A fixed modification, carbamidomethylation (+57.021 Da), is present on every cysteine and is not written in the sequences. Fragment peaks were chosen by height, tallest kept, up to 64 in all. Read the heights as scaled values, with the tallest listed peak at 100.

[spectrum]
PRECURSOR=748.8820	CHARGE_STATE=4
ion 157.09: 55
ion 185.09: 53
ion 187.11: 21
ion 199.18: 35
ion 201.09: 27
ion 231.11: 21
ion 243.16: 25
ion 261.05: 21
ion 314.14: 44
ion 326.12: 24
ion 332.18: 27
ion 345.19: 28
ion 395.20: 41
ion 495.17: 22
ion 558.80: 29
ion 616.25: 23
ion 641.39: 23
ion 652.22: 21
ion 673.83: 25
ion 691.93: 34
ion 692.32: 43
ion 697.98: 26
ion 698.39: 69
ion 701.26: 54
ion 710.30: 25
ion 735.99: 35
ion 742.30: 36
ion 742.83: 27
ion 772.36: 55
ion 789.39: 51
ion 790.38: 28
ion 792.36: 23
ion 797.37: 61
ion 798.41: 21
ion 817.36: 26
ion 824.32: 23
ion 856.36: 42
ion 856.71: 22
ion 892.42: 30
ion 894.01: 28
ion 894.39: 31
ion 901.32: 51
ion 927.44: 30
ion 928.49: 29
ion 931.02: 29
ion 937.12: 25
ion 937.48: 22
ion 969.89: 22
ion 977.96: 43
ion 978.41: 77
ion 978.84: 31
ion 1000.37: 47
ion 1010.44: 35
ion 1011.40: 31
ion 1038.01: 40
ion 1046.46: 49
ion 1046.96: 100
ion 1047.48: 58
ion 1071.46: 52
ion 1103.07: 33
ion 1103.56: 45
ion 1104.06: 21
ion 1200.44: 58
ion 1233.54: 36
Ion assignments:
157.09  a2 or y1-H2O
185.09  b2
314.14  b3
558.80  y9++
616.25  y10++
673.83  y11++
698.39  y18+++
735.99  y19+++
789.39  y6
790.38  y6 M+1
792.36  y13++
824.32  b15++
856.36  y22+++
892.42  y15++
894.01  y23+++
901.32  b8
927.44  y16++
937.12  y24+++
978.41  y17++
1046.96  y18++
1103.56  y19++
1233.54  y21++
Assignment: LAEITEMIHTASLVHDDIVDESEIRR 99%
Formula: C127H210N36O45S
Calculated monoisotopic mass: 2991.4971 Da
Error: +0.6 ppm
Cleavages seen: 14 of 25
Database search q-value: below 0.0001
From protein: Trans-hexaprenyltranstransferase (Tery_0157, Q11A23)
Residues: 73-98
Precursor neutral mass: 2991.499 Da
Residues whose order the peaks leave open: L1-A2, E6-M7, S12-L13, V14-H15, I18-D20, E21-R26

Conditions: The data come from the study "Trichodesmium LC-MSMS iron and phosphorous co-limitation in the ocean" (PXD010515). Sampled organism(s): Trichodesmium erythraeum IMS101. The sample was digested using trypsin. Acquisition instrument: Orbitrap Fusion. Fragment tolerance: 0.5 m/z.